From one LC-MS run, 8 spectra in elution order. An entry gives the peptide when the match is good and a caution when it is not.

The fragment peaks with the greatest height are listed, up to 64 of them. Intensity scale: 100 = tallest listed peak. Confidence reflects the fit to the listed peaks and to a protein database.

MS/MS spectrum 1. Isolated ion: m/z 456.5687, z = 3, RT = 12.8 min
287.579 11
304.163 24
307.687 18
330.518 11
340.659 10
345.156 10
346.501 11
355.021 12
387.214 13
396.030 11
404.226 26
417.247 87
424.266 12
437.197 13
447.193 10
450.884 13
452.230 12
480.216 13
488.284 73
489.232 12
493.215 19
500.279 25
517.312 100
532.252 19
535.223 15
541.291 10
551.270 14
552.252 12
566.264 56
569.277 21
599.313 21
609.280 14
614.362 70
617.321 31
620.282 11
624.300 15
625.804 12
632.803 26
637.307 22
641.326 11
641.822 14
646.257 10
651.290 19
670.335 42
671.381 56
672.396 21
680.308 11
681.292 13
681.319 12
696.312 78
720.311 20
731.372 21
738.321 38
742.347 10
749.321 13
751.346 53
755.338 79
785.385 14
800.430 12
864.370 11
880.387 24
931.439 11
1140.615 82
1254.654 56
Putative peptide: no confident match
Neutral mass: 1366.684 Da

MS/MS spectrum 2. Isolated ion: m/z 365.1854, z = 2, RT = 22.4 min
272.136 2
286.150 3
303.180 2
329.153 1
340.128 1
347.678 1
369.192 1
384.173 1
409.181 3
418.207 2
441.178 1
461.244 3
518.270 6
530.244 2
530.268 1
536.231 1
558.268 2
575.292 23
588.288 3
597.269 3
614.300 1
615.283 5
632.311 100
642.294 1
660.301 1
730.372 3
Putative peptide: no confident match
Neutral mass: 728.356 Da

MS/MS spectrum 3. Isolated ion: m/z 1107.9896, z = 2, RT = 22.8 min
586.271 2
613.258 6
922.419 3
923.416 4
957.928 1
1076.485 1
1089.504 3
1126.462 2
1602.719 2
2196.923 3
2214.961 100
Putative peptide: unassigned
Neutral mass: 2213.965 Da

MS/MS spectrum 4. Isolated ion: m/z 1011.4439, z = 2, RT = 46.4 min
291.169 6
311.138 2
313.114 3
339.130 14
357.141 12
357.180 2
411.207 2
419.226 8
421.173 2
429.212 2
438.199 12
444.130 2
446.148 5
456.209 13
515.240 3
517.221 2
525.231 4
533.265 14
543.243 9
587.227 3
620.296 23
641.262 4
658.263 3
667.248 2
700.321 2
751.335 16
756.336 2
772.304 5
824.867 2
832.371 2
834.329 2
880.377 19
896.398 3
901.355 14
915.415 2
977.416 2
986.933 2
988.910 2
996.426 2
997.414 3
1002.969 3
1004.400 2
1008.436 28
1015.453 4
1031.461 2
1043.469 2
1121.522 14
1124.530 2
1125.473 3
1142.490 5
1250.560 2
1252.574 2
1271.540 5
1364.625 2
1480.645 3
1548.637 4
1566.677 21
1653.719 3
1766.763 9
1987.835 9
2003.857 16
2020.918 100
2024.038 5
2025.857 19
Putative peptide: unidentified
Neutral mass: 2020.873 Da

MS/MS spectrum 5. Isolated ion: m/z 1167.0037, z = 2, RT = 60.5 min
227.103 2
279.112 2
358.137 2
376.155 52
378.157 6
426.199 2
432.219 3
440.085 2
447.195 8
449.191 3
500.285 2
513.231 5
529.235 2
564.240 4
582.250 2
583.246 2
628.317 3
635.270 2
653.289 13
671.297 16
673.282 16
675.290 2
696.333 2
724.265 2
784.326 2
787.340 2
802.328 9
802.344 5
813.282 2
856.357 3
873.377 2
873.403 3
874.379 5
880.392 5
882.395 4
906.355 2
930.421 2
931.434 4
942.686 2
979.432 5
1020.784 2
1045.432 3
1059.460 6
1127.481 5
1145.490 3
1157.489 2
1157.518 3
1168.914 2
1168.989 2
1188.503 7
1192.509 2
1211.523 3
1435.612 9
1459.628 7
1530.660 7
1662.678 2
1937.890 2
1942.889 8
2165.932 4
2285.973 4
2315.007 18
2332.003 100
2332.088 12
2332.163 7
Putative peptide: no peptide assigned
Neutral mass: 2331.993 Da

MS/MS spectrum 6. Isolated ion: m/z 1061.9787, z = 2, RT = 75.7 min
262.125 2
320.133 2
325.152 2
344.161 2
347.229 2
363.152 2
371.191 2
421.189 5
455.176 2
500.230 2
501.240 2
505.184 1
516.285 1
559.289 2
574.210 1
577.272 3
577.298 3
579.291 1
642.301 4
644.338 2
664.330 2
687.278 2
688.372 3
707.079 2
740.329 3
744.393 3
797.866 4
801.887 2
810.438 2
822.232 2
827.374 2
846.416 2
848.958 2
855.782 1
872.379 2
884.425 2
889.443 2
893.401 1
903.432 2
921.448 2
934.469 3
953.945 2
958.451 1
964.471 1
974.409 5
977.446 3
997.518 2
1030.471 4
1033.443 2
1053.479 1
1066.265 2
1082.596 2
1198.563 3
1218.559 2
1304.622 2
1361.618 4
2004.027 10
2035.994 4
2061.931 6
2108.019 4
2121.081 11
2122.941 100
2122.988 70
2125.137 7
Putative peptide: unknown
Neutral mass: 2121.943 Da

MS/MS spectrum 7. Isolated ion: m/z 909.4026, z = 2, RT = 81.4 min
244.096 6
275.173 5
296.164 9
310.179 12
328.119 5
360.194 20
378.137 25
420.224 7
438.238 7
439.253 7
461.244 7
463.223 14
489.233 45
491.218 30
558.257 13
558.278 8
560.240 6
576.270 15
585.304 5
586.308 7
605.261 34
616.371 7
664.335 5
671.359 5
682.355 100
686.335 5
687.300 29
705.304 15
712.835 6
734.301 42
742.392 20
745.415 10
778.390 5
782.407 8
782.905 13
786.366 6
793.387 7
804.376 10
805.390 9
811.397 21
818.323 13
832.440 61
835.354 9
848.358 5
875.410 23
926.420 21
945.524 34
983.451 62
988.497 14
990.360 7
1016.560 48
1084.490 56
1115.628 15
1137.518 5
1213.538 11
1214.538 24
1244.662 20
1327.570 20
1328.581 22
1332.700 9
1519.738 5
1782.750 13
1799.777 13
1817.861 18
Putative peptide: unassigned
Neutral mass: 1816.791 Da

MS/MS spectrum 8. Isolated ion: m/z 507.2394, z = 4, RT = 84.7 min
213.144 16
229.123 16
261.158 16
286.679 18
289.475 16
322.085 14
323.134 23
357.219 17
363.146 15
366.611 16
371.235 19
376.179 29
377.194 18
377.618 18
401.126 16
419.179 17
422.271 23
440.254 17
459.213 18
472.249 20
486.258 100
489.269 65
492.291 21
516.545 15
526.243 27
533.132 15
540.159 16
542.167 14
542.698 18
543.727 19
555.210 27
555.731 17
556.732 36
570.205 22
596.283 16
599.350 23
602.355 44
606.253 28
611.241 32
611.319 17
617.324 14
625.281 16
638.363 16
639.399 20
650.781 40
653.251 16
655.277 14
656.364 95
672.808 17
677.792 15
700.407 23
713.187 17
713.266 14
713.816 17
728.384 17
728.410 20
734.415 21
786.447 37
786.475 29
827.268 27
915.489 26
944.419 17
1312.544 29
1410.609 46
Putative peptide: not identified
Neutral mass: 2024.928 Da

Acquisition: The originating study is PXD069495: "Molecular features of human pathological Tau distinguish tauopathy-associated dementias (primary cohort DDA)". The sample derives from Homo sapiens. Experimental condition: material: cerebral cortex; clinical group: chronic traumatic encephalopathy; extract: sarkosyl-insoluble fraction. Protein digestion was performed with trypsin. For these measurements the instrument was timsTOF Pro.